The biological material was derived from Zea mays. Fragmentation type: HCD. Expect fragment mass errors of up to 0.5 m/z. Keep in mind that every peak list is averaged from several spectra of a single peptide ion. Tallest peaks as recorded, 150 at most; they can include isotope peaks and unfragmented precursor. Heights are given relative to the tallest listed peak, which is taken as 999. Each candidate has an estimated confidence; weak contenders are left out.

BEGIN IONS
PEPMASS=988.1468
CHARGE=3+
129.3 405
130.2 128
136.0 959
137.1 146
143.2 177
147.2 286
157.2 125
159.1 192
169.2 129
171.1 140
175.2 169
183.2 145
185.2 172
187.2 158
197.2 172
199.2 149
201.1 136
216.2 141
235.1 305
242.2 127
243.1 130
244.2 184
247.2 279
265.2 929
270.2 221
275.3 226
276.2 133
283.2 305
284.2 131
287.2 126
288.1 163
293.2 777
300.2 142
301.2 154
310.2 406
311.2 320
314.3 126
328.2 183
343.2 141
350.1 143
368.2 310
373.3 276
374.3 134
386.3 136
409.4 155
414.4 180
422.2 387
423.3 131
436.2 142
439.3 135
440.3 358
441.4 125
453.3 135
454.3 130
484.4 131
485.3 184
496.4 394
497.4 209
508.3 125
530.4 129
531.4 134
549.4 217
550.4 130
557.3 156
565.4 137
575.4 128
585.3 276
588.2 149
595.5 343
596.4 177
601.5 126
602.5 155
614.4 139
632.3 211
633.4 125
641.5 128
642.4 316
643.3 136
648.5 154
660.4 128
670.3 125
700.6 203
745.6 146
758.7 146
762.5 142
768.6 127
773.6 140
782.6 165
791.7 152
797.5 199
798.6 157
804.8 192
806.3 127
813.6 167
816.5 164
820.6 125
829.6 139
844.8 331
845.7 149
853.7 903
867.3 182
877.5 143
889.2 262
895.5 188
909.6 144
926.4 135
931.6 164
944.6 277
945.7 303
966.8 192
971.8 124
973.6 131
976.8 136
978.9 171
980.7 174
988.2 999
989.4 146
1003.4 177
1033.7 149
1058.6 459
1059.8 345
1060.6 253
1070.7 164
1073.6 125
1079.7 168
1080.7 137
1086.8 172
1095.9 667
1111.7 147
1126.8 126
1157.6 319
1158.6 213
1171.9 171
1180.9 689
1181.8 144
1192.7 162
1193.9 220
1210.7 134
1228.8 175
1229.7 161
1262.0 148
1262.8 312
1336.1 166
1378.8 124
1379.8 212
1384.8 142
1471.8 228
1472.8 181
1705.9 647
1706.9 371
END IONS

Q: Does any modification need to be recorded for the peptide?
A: No modification to report.

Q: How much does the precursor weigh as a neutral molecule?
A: 2961.419 Da, which is the difference m/z − 1.00728 multiplied by 3.

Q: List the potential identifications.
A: EYFYGIANDLAPHSNIVNFSDVSVYK
Confidence: firm

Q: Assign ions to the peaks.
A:
imm. Y: 136.0
y(1): 147.2
a(2): 265.2
b(2): 293.2
y(2): 310.2
y(3): 409.4
b(3)-H2O: 422.2
b(3)-H2O iso1: 423.3
b(3): 440.3
b(3) iso1: 441.4
y(4): 496.4
b(4)-H2O: 585.3
y(5): 595.5
y(5) iso1: 596.4
a(5): 632.3
b(5): 660.4
y(7): 797.5
a(7): 816.5
y(15)++: 853.7
y(16)++: 889.2
y(8): 944.6
y(17)++: 945.7
y(18)++: 1003.4
y(9): 1058.6
y(9) iso1: 1059.8
b(9): 1073.6
y(20)++: 1095.9
y(10): 1157.6
y(10) iso1: 1158.6
y(22)++: 1180.9
y(12): 1384.8
y(13): 1471.8
y(13) iso1: 1472.8
y(15): 1705.9
y(15) iso1: 1706.9

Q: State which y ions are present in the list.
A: y1, y2, y3, y4, y5, y7, y8, y9, y10, y12, y13, y15, y16, y17, y18, y20 and y22.

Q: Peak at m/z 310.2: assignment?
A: m/z 310.2: y(2), the last 2 residues (YK), charge 1+.